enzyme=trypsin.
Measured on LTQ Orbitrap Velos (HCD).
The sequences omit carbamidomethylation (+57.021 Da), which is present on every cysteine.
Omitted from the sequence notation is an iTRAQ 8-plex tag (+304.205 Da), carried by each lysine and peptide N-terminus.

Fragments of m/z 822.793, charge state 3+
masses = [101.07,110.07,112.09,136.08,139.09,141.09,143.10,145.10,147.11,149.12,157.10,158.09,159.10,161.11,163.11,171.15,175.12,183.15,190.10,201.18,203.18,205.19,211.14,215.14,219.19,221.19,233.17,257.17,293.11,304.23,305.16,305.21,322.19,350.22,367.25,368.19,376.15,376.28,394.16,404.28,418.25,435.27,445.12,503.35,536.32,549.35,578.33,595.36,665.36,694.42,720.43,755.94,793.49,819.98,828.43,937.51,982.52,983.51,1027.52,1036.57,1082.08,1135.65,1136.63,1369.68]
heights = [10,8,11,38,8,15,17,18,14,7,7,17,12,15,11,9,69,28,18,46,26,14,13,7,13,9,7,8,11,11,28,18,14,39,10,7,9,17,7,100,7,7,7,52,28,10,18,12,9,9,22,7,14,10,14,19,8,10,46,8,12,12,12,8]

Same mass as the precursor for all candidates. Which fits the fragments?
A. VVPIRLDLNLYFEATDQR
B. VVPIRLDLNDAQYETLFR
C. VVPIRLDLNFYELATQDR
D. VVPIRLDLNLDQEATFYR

B fits best.

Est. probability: 0.99
Explained peaks: [(101.07, "imm Q"), (112.09, "imm R-17"), (136.08, "imm Y"), (158.09, "y1-17"), (175.12, "y1"), (183.15, "internal PI-28"), (211.14, "internal PI"), (215.14, "internal TL"), (293.11, "internal YE"), (305.16, "y2-17"), (305.21, "whole tag"), (322.19, "y2"), (367.25, "internal PIR"), (376.15, "internal YET-18"), (376.28, "a1"), (394.16, "internal YET"), (404.28, "b1"), (418.25, "y3-17"), (435.27, "y3"), (503.35, "b2"), (536.32, "y4"), (549.35, "b7^2"), (595.36, "internal PIRLD"), (665.36, "y5"), (720.43, "b10^2"), (755.94, "b11^2"), (819.98, "b12^2"), (828.43, "y6"), (982.52, "y16^2"), (1027.52, "y8"), (1369.68, "y11")]